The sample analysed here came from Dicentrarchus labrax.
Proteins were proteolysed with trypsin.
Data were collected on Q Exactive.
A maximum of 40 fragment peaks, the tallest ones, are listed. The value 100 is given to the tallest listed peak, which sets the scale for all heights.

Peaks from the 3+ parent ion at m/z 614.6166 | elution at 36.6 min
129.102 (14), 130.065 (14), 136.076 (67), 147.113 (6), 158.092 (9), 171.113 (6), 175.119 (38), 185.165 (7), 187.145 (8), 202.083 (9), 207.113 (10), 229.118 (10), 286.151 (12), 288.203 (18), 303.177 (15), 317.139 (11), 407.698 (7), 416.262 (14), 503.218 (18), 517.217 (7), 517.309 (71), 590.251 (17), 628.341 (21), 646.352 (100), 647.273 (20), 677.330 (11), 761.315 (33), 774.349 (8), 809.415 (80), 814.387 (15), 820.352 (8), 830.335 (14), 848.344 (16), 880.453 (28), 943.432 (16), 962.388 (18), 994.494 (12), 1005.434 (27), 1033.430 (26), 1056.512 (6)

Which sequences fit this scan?
RC(cam)WSGNSNAYETIQR
Confidence in the match: 99%

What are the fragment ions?
immonium Y at 136.08, y1-NH3 at 158.09, y1 at 175.12, internal NS at 202.08, y2-NH3 at 286.15, y2 at 303.18, b2 at 317.14, y3 at 416.26, b3 at 503.22, b9²⁺ at 517.22, y4 at 517.31, b4 at 590.25, y5-H2O at 628.34, y5 at 646.35, b5 at 647.27, b6 at 761.32, y6 at 809.42, a7 at 820.35, b7-H2O at 830.34, b7 at 848.34, y7 at 880.45, b8 at 962.39, y8 at 994.49, a9 at 1005.43, b9 at 1033.43

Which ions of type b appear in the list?
b2, b3, b4, b5, b6, b7, b8 and b9.

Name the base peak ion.
The ion observed at m/z 646.352 is y5. It represents the last 5 residues (ETIQR), charge 1+.

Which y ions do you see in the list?
y1, y2, y3, y4, y5, y6, y7 and y8.

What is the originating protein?
Urocanate hydratase (A0A8C4FDF0), residues 765 to 779; number of other genes with the same peptide: 8.